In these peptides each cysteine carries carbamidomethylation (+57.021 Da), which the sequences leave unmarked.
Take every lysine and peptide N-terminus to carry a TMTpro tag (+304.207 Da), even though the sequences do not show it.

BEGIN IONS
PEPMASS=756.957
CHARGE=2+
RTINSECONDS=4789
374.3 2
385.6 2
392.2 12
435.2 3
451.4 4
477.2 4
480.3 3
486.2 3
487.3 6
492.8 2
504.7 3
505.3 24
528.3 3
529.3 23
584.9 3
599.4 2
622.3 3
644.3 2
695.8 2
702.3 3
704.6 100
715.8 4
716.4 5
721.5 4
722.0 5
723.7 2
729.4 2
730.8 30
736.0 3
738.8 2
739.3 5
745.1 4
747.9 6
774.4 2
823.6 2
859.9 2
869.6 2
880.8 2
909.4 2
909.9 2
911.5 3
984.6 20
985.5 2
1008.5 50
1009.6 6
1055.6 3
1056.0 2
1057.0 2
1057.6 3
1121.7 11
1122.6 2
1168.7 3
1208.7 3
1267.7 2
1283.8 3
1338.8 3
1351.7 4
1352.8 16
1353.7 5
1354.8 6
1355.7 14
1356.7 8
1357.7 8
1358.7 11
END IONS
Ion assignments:
* 392.2 = b1
* 477.2 = a2
* 487.3 = b2-H2O
* 505.3 = b2
* 529.3 = y5
* 747.9 = prec-H2O++
* 869.6 = b6
* 911.5 = y9
* 984.6 = b7
* 985.5 = b7 13C
* 1008.5 = y10
* 1009.6 = y10 13C
* 1055.6 = b8
* 1121.7 = y11
* 1122.6 = y11 13C
* 1168.7 = b9
* 1338.8 = b11
Call: SLPPAVDAIVAR
Match confidence: 0.99
Also possible: none
PTMs: only the fixed ones; Molecular formula: C62[13C]7H118N16[15N]2O19; Calculated monoisotopic mass: 1511.8996 Da; Intensity explained: 37%; Bond coverage: 8 of 11; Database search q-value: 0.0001; Source protein: non-specific serine/threonine protein kinase (KY5_4129c, A0A291QCC8); Taxon: Streptomyces formicae; Measured neutral mass: 1511.899 Da

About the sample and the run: This one is from Streptomyces formicae. Conditions of this sample: material: whole-cell biomass; medium: SFM agar; time: 5 days growth. The digestion used trypsin. Acquisition details: instrument Orbitrap Eclipse, fragmentation CID. Expect fragment mass errors of up to 0.5 m/z.